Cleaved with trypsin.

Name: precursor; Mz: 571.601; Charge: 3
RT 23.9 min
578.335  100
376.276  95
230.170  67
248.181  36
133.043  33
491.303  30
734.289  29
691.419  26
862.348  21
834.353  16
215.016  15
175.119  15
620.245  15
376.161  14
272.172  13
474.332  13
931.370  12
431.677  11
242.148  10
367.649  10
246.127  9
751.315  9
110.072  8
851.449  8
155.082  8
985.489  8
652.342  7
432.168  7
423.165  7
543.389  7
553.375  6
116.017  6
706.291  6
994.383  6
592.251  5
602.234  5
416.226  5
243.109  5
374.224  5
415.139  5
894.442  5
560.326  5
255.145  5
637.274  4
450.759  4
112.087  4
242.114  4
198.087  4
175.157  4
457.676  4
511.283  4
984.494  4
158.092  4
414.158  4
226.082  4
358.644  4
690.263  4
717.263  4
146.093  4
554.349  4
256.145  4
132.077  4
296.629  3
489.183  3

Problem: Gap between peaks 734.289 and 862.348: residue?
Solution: The distance between the peaks is 128.059, which fits the residue mass of glutamine (Q), 128.059.

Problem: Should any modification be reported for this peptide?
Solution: Yes, the peptide bears carbamidomethylation on C1, carbamidomethylation on C8 and a TMT 6/10/11-plex tag on K12.

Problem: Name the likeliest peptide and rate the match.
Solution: C(+57.02)DRSTNQC(+57.02)LSDK(+229.16) (99%)

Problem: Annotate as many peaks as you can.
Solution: R-NH3 immonium 112.087 | a(1) 133.043 | whole tag 230.170 | int. NQ 243.109 | b(6)-H2O++ 358.644 | b(6)++ 367.649 | y(1) 376.276 | b(3)-H2O 414.158 | b(3)-NH3 415.139 | b(7)-NH3++ 423.165 | b(7)++ 431.677 | b(3) 432.168 | y(2) 491.303 | y(3)-H2O 560.326 | y(3) 578.335 | a(5) 592.251 | b(5)-H2O 602.234 | b(5) 620.245 | y(4) 691.419 | a(6) 706.291 | b(6)-NH3 717.263 | b(6) 734.289 | a(7) 834.353 | y(5) 851.449 | b(7) 862.348

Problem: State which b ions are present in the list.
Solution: b3, b5, b6 and b7.

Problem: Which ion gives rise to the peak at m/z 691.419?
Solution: It is y(4) at m/z 691.419: the last 4 residues (LSDK), charge 1+.

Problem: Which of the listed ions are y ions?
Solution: y1, y2, y3, y4 and y5.

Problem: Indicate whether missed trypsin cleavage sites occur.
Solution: The number of missed sites is 1: after R3.